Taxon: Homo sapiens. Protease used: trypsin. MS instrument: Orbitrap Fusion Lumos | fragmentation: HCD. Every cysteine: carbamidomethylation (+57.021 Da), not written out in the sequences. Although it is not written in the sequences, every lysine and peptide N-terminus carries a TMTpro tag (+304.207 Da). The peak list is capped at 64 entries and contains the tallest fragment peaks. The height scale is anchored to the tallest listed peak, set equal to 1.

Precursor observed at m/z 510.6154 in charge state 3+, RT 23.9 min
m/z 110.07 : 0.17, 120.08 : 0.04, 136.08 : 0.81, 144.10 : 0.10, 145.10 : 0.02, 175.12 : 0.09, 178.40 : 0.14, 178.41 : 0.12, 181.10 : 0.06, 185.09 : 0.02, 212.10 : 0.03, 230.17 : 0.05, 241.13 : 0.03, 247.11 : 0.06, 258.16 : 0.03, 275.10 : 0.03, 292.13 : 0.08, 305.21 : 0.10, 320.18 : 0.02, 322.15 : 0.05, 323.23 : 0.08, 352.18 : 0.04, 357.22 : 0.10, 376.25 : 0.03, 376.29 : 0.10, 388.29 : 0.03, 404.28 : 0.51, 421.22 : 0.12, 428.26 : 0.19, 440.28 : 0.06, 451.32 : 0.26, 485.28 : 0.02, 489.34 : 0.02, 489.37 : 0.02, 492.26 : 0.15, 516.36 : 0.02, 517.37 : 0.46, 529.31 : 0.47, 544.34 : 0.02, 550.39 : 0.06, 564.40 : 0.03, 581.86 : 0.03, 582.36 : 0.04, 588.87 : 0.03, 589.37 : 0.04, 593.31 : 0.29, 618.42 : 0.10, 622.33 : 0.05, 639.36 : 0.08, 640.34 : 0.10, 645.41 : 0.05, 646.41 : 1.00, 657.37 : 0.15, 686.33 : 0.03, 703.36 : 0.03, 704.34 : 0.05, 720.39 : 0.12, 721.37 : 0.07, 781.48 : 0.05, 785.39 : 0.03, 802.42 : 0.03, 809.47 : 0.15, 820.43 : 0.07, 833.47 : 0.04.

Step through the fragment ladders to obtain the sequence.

Neutral precursor mass: 1528.824 Da, from m/z 510.6154 at charge 3+.

y ions read from the C-terminal end; the starting point is water plus a proton (19.018):
y1 175.12: +156.10 = R
y2 322.15: +147.03 = M(+15.99)
y3 421.22: +99.07 = V
y4 492.26: +71.04 = A
y5 593.31: +101.05 = T
y6 721.37: +128.06 = Q
Delta mass, final y ion to intact peptide (MH+): 808.46 = a gap, left open

b series, N-terminal residue first, counted from a proton (1.007):
b1 404.28: +403.27 = V with the terminal +304.21
b2 517.37: +113.09 = L/I
b3 646.41: +129.04 = E
b4 809.47: +163.06 = Y

The sequence assigned to this spectrum is VLEYQTAVM(ox)R, and its computed mass is 1528.824 Da. The steps do not tell L from I, so the letters chosen there are not shown by the ladders.

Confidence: near certain, 99%
Matched peaks:
- y1+, 175.12
- y2+, 322.15
- y3+, 421.22
- y4+, 492.26
- y5+, 593.31
- y6+, 721.37
- b1+, 404.28
- b2+, 517.37
- b3+, 646.41
- b4+, 809.47
- y2-CH4SO+, 258.16
- y3-CH4SO+, 357.22
- y4-CH4SO+, 428.26
- y5-CH4SO+, 529.31
- y6-CH4SO+, 657.37
- y6-H2O+, 703.36
- y6-NH3+, 704.34
- y6-H2O++, 352.18
- y7-CH4SO+, 820.43
- a1+, 376.29
- a2+, 489.37
- a3+, 618.42
- a4+, 781.48
- int(YQ), 292.13
- imm Y, 136.08
- cleaved tag, 305.21